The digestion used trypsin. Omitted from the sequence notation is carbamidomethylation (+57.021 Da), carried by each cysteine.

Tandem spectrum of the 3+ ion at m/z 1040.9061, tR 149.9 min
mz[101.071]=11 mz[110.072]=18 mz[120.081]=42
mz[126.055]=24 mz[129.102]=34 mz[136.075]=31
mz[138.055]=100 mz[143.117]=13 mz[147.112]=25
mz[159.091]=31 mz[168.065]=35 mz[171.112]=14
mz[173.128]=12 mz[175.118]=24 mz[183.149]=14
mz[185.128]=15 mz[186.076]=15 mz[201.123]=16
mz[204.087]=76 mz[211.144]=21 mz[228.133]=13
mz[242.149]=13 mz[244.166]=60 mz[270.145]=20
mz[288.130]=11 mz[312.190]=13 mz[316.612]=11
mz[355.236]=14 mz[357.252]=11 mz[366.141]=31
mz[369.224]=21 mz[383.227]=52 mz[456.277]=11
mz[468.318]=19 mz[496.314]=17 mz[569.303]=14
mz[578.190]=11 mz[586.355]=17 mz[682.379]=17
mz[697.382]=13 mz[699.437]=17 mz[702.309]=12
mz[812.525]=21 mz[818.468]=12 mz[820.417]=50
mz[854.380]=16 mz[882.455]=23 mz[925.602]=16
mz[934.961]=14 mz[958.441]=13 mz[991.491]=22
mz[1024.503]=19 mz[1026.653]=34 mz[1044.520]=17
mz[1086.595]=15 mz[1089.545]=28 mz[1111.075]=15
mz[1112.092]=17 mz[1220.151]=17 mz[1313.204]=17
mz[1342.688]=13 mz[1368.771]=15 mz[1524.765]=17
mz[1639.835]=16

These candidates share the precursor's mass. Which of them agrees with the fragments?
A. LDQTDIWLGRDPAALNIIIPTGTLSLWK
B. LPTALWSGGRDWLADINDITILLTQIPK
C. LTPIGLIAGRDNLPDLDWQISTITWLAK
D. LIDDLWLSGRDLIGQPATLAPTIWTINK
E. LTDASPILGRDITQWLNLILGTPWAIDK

B
Tally of matched b and y ions: 1 for A, 18 for B, 2 for C, 1 for D and 1 for E.

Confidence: 99%
Matched peaks: imm Q at 101.071, y1-H2O at 129.102, y1 at 147.112, imm W at 159.091, a2 at 183.149, b2 at 211.144, y2 at 244.166, int(PTA) at 270.145, b3 at 312.190, a4 at 355.236, y3 at 357.252, b4 at 383.227, a5 at 468.318, b5 at 496.314, y5 at 586.355, b6 at 682.379, y6 at 699.437, y7 at 812.525, b15++ at 820.417, y8 at 925.602, b18++ at 991.491, y9 at 1026.653, b20-H2O++ at 1089.545, y22++ at 1220.151, y23++ at 1313.204, b15 at 1639.835